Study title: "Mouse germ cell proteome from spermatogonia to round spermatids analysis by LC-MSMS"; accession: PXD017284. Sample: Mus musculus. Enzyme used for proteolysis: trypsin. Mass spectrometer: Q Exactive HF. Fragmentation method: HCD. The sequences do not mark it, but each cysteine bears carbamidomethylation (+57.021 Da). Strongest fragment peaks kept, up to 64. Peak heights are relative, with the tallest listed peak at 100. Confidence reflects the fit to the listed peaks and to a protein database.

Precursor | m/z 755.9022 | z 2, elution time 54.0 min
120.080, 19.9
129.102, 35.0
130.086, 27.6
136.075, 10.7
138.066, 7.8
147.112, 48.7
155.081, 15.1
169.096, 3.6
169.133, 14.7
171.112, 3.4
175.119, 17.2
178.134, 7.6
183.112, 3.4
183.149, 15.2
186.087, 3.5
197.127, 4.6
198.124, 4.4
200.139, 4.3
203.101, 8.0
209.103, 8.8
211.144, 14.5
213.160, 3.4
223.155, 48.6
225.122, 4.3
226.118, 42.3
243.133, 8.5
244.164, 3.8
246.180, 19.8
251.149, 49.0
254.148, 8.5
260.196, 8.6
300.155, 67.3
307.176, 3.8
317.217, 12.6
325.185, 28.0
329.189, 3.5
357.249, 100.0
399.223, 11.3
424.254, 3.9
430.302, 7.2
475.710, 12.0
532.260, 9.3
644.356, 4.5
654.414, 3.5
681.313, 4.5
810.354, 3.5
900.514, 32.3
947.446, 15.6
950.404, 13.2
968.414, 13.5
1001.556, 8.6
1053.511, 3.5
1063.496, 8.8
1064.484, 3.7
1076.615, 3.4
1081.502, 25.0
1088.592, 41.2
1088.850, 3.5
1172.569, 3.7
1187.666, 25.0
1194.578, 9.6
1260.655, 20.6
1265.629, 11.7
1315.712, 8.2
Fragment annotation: 129.102 y(1)-18, 130.086 y(1)-17, 147.112 y(1), 223.155 a(2), 246.180 y(2), 251.149 b(2), 317.217 y(3), 430.302 y(4), 475.710 b(9)-18^2, 532.260 b(5)-18, 681.313 b(6), 810.354 b(7), 950.404 b(9)-18, 968.414 b(9), 1053.511 a(10), 1063.496 b(10)-18, 1064.484 b(10)-17, 1081.502 b(10), 1194.578 b(11), 1260.655 y(12), 1265.629 b(12)
Top hit: HLGNQMEASLLAVK (secure, 99%)
Modified residues: none
Precursor mass error: -5.0 ppm
Explained intensity: 39%
Bonds covered: 8 of 13
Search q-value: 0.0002
Protein: FYVE and coiled-coil domain-containing protein 1 (Fyco1, Q8VDC1)
Taxon: Mus musculus
Order not fixed by the main ion series: H1-L2, G3-M6, A8-S9